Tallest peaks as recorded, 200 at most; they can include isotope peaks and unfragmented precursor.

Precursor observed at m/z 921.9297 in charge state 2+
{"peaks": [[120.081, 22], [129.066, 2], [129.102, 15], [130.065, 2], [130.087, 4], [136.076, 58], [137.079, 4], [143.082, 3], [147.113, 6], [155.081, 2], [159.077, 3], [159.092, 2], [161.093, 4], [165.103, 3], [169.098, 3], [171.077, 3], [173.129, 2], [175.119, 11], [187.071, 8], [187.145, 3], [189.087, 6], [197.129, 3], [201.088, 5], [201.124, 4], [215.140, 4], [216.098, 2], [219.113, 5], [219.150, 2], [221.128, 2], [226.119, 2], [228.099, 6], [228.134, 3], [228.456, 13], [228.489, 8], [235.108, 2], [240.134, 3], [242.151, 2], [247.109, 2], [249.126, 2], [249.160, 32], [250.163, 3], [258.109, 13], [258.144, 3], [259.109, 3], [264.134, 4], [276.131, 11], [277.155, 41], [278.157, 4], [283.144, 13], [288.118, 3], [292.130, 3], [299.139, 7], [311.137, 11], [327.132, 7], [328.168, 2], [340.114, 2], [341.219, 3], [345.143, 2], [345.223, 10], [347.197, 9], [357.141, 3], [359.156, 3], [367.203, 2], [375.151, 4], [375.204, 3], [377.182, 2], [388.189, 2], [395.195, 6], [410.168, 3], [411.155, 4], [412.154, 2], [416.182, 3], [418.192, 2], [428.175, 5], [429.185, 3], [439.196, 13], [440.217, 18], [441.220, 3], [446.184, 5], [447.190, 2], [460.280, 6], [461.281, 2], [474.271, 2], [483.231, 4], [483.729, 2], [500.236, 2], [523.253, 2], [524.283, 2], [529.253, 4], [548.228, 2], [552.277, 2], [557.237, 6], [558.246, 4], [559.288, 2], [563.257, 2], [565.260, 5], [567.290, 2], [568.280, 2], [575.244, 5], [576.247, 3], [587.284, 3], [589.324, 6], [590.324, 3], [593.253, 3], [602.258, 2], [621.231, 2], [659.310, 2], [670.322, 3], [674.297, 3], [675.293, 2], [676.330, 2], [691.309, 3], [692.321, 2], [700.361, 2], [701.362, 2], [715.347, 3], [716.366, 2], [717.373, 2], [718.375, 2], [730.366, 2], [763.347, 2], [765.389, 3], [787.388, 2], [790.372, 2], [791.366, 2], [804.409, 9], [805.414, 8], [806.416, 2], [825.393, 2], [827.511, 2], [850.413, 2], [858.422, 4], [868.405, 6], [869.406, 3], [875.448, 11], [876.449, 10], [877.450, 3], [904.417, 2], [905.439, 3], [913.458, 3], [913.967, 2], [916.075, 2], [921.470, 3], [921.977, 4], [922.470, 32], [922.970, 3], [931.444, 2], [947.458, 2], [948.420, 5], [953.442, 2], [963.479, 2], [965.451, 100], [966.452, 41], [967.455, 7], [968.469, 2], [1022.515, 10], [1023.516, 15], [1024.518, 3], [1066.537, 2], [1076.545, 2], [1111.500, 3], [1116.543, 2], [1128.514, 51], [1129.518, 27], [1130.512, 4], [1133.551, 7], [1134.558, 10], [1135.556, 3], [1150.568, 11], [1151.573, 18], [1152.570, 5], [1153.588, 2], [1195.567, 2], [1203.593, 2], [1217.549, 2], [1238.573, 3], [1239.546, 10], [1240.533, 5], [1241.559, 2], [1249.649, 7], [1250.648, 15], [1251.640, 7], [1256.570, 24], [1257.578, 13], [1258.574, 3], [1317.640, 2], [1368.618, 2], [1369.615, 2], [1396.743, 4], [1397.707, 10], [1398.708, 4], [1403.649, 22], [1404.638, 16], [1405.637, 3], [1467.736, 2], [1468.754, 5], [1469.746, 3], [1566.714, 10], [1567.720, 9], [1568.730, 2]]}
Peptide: LYYFQYPCYQEGLR
P(correct): 99%
Mods: none; Cleavages seen: 10 of 13; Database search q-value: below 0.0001; Order not fixed by the main ion series: L1-Y2, Y9-Q10, G12-L13
Assignments: 175.119 [y1 +R], 345.223 [y3 +GL], 474.271 [y4 +E], 765.389 [y6 +YQ], 868.405 [y7 +C], 965.451 [y8 +P], 483.231 [y8^2+], 1128.514 [y9 +Y], 1256.570 [y10 +Q], 1403.649 [y11 +F], 1566.714 [y12 +Y], 277.155 [b2 +LY], 440.217 [b3 +Y], 587.284 [b4 +F], 715.347 [b5 +Q], 947.458 [y8-18], 948.420 [y8-17], 1111.500 [y9-17], 1238.573 [y10-18], 1239.546 [y10-17], 249.160 [a2], 559.288 [a4], 159.077 [internal EG-28], 187.071 [internal EG], 258.109 [internal QE], 264.134 [internal QY-28], 283.144 [internal YF-28], 292.130 [internal QY], 299.139 [internal YY-28], 311.137 [internal YF], 327.132 [internal YY], 439.196 [internal YFQ], 602.258 [internal YYFQ], 621.231 [internal PCYQE], 120.081 [imm(F)], 136.076 [imm(Y)], 137.079 [imm(Y) isotope], 250.163 [a2 isotope], 259.109 [internal QE isotope], 278.157 [b2 isotope], 441.220 [b3 isotope], 483.729 [y8^2+ isotope], 869.406 [y7 isotope], 966.452 [y8 isotope], 1129.518 [y9 isotope], 1130.512 [y9 2nd isotope], 1257.578 [y10 isotope], 1258.574 [y10 2nd isotope], 1567.720 [y12 isotope], 1568.730 [y12 2nd isotope]
Probably mixed in: STGEAFVQFASQEIAEK (2+, m/z 921.45): 147.113 [y1], 189.087 [b2], 375.151 [b4], 460.280 [y4], 589.324 [y5], 593.253 [b6], 692.321 [b7], 804.409 [y7], 875.448 [y8], 967.455 [b9], 1022.515 [y9], 1150.568 [y10], 1249.649 [y11]

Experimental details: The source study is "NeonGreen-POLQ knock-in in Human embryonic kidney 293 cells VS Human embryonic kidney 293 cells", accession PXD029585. The sample derives from Homo sapiens. Nuclear extracts (5 mg) immunoprecipitated with mNeonGreen-Trap magnetic agarose beads, on-bead trypsin/LysC digestion, C18 StageTip desalting; label-free nanoLC-MS/MS on Orbitrap Exploris 480. The proteins had been digested by trypsin. The instrument in this experiment was Orbitrap Exploris 480; ions were fragmented by HCD.